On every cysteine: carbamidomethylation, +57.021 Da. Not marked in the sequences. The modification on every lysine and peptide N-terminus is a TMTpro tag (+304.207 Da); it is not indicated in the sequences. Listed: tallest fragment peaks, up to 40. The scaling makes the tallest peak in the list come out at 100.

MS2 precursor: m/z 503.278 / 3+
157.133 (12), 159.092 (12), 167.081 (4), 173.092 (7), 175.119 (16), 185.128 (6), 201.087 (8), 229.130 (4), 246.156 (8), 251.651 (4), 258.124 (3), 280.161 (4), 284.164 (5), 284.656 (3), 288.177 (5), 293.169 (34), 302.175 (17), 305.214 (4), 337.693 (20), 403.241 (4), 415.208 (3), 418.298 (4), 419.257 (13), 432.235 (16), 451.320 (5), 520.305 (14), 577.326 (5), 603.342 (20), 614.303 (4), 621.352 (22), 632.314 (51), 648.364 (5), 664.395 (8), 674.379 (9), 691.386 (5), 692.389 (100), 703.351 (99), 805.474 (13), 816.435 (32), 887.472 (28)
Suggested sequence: NTTAIAEAWAR
Estimated probability: 99%
Close rivals: none in contention
Modifications: only the fixed ones
Elemental formula: C60[13C]7H107N17[15N]2O20
Calculated monoisotopic mass: 1506.8115 Da
Backbone bonds with an ion: 9 of 10
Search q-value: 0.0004
Order not fixed by the main ion series: E7-A8
Annotation:
692.389,b4
703.351,y6
632.314,y5
816.435,y7
887.472,y8
621.352,b3
603.342,b3-H2O
432.235,y3
175.119,y1
520.305,b2
419.257,b1
805.474,b5
157.133,int AI-CO
159.092,imm W
674.379,b4-H2O
201.087,int AE
246.156,y2
664.395,a4
173.092,int TA
185.128,int AI
614.303,y5-H2O
229.130,y2-NH3
305.214,tag ion
258.124,int AW
415.208,y3-NH3

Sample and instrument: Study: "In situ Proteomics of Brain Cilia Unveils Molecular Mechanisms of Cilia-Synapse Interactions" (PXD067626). organism=Mus musculus. Enzyme used for proteolysis: trypsin. Tandem mass spectra were obtained by HCD.